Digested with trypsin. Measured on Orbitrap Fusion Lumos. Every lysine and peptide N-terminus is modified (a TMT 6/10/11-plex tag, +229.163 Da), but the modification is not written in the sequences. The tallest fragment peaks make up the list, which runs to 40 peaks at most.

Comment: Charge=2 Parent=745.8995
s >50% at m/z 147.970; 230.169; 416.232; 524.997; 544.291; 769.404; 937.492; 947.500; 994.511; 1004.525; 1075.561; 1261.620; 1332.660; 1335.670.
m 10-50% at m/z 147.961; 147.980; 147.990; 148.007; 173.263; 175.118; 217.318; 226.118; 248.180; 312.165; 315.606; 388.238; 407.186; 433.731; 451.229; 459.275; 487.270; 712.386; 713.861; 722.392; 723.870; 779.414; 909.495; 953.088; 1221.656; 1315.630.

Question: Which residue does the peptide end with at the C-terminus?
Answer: R (arginine).

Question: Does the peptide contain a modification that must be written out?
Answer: No modification to report.

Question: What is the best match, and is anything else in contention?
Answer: GEAGPAGPAGPAGPR (secure)

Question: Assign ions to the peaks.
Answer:
175.12 → y1
226.12 → int AGP
230.17 → whole tag
312.17 → y3-NH3
388.24 → a2
416.23 → b2
451.23 → int PAGPAG
459.28 → a3
487.27 → b3
544.29 → b4
712.39 → b6
722.39 → y8
769.40 → b7
779.41 → y9
909.50 → a9
937.49 → b9
947.50 → y11
994.51 → b10
1004.53 → y12
1075.56 → y13

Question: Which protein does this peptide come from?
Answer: Collagen alpha-2(I) chain (COL1A2, O46392), residues 694 to 708.

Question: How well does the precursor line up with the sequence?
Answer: Calculated m/z: 745.8993; error: +0.3 ppm.